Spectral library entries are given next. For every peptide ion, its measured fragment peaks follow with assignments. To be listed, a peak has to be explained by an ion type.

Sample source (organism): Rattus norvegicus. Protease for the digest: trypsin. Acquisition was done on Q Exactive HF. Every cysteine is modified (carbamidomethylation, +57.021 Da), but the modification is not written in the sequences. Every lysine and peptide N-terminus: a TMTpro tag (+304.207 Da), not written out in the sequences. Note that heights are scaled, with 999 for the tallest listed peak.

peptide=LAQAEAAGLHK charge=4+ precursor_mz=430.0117
110.071	612	immonium H
115.087	26	AA-CO internal
143.082	27	AA internal
173.092	104	AE-CO internal
183.076	55	AE-H2O internal
200.103	108	AQ internal
201.087	160	AE internal
223.155	19	LH-CO internal
251.150	28	LH internal
254.114	34	AEA-H2O internal
272.125	60	AEA internal
305.214	461	intact tag
308.172	25	GLH internal
311.135	41	QAE-H2O internal
329.146	31	QAE internal
390.304	252	a1
418.299	999	b1
451.320	512	y1
461.340	49	a2
489.336	569	b2
570.368	38	y2-H2O
588.379	776	y2
617.394	199	b3
671.403	26	b4-NH3
688.438	21	b4
701.463	71	y3
758.484	182	y4
829.522	134	y5
1011.591	60	y7-H2O
1100.638	45	y8
1211.674	30	y9-NH3
Confidence in the match: 0.99

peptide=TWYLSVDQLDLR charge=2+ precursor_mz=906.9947
136.076	34	immonium Y
158.092	27	y1-NH3
159.092	23	immonium W
175.119	124	y1
201.123	18	LS internal
229.118	12	LD internal
244.093	20	DQ internal
271.176	32	y2-NH3
288.203	641	y2
305.214	64	intact tag
357.174	20	DQL internal
378.267	27	a1
386.203	15	y3-NH3
403.230	24	y3
406.262	138	b1
516.314	12	y4
564.346	29	a2
574.331	14	b2-H2O
592.342	73	b2
626.362	25	y5-H2O
627.346	27	y5-NH3
644.373	359	y5
727.410	49	a3
742.374	12	y6-NH3
755.405	153	b3
759.399	42	y6
840.497	17	a4
858.468	28	y7
868.489	133	b4
897.990	36	p-H2O^2
937.510	46	b5-H2O
945.500	99	y8
955.520	89	b5
1036.578	35	b6-H2O
1054.589	23	b6
1058.586	97	y9
1169.616	121	b7
1221.648	114	y10
1297.675	24	b8
1407.727	163	y11
1410.760	11	b9
1525.786	87	b10
1812.980	999	p
Confidence in the match: 0.99